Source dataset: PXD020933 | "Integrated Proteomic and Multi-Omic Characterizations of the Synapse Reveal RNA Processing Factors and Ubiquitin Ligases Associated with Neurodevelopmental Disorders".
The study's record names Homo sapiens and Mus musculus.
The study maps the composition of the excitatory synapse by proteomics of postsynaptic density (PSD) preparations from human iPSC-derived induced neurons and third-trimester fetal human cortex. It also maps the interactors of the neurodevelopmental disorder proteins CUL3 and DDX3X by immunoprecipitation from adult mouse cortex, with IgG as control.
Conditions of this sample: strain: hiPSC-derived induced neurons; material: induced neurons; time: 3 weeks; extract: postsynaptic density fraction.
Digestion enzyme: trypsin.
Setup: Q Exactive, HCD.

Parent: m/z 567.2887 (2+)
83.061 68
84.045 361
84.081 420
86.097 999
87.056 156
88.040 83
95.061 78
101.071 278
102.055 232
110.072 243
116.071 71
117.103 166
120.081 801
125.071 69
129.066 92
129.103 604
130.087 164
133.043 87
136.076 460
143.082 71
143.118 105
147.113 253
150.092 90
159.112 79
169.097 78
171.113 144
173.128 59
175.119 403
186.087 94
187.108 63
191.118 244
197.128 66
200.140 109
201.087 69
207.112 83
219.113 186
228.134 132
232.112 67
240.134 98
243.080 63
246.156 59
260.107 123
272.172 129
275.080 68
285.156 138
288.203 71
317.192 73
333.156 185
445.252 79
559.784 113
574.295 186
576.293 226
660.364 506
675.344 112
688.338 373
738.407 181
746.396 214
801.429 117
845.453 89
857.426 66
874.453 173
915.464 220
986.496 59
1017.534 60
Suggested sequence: FANLNEQAAR
Match confidence: firm
Runners-up: n/a
Calculated monoisotopic mass: 1132.5625 Da | Precursor mass error: +0.3 ppm | Cleavages seen: 9 of 9 | Measured neutral mass: 1132.563 Da | Stretches of unproven order: none
Peak assignments: imm(E-H2O) = 84.045, imm(L/I) = 86.097, imm(N) = 87.056, imm(Q) = 101.071, imm(E) = 102.055, imm(F) = 120.081, y1 = 175.119, a2 = 191.118, b2 = 219.113, y2 = 246.156, y3 = 317.192, b3 = 333.156, y4 = 445.252, y5 = 574.295, y6 = 688.338, y7 = 801.429, y8 = 915.464, y9 = 986.496